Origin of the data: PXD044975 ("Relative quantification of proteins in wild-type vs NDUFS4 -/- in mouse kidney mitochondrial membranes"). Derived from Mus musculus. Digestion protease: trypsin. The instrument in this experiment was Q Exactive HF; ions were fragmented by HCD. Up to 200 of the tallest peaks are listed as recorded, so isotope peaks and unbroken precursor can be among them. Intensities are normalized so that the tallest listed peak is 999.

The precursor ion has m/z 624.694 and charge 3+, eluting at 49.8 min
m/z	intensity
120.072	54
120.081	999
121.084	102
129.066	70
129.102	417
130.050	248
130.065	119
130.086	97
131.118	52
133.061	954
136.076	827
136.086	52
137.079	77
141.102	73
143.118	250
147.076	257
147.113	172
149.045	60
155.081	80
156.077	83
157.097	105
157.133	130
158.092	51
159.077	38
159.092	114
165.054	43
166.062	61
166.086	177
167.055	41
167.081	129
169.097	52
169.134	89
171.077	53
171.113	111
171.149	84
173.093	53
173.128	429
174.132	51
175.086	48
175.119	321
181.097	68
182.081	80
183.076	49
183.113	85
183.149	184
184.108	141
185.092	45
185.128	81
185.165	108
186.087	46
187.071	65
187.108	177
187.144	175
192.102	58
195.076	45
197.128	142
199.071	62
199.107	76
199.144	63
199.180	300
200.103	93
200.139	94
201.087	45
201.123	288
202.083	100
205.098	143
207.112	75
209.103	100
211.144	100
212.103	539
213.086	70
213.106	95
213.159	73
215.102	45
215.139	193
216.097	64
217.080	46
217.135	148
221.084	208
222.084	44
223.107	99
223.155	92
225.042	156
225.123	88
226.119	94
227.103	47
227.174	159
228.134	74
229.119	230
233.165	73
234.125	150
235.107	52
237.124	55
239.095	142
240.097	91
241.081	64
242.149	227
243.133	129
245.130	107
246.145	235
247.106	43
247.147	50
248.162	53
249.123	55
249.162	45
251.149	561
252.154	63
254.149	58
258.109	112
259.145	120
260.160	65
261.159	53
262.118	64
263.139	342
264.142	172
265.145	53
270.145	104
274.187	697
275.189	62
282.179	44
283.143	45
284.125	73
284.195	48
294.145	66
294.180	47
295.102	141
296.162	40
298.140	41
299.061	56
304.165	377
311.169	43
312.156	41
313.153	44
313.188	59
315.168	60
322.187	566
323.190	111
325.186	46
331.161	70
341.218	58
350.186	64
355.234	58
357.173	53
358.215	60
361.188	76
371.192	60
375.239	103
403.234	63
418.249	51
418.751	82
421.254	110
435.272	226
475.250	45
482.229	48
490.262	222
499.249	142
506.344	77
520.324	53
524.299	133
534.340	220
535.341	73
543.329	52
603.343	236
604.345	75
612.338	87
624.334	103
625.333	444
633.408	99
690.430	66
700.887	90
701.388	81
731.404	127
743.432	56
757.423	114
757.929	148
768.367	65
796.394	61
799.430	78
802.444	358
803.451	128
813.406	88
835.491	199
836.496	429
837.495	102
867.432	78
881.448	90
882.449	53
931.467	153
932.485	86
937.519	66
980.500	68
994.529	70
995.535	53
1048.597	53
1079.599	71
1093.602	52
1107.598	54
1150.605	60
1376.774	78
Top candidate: LHALVVGPGLGRDDLLLN
Posterior probability: 0.99
Lower-ranked matches: n/a
Modified residues: none; Intensity explained: 16%; Backbone bonds with an ion: 10 of 17; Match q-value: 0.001; Protein match: ATP-dependent (S)-NAD(P)H-hydrate dehydratase (Naxd, Q9CZ42); Residues: 141-158; Precursor neutral mass: 1871.060 Da; Termini: one end was not made by the enzyme
What each peak is:
y1 133.06
a2 223.16
y2-H2O 228.13
y2-NH3 229.12
y2 246.15
y2 iso1 247.15
b2 251.15
b2 iso1 252.15
b3 322.19
b3 iso1 323.19
y3-H2O 341.22
b4 435.27
a5 506.34
b5 534.34
b5 iso1 535.34
b6 633.41
b7 690.43
b14++ 700.89
b14++ iso1 701.39
b15++ 757.42
b15++ iso1 757.93